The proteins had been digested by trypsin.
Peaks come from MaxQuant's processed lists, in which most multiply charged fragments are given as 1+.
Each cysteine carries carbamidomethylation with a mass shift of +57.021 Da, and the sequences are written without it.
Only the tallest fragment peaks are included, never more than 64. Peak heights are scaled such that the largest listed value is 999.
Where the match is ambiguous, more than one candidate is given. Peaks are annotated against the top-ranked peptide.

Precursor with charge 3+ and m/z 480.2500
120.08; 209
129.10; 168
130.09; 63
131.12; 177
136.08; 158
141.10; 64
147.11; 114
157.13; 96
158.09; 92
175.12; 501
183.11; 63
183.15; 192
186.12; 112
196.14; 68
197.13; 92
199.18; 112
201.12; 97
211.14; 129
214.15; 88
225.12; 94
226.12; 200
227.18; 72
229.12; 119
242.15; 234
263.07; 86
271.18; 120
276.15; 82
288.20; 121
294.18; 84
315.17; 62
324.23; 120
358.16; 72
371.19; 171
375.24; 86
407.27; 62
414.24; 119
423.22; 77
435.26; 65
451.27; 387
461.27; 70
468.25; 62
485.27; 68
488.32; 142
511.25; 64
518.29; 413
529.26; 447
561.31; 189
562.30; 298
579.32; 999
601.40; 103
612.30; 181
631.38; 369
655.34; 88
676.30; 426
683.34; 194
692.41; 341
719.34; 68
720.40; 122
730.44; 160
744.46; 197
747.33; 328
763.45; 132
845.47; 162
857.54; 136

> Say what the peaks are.
  175.12 y1
  288.20 y2
  451.27 y3
  579.32 y4
  692.41 y5
  763.45 y6
  186.12 b2
  315.17 b3
  414.24 b4
  529.26 b5
  676.30 b6
  747.33 b7
  158.09 y1-NH3
  271.18 y2-NH3
  561.31 y4-H2O
  562.30 y4-NH3
  511.25 b5-H2O
  612.30 b6-CH4SO
  683.34 b7-CH4SO
  719.34 a7
  201.12 EV-CO internal
  214.15 LQ-CO internal
  229.12 EV internal
  242.15 LQ internal
  263.07 DM(ox) internal
  518.29 LQYL internal
  136.08 Y immonium

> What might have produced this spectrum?
KGEVDM(ox)ALQYLR
Estimated confidence: 99%

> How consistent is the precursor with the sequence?
Since the calculated m/z is 480.2501, the error works out to -0.3 ppm.

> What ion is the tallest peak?
You are looking at y4 at m/z 579.32, which corresponds to the last 4 residues (QYLR), charge 1+.

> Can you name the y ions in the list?
y1, y2, y3, y4, y5 and y6.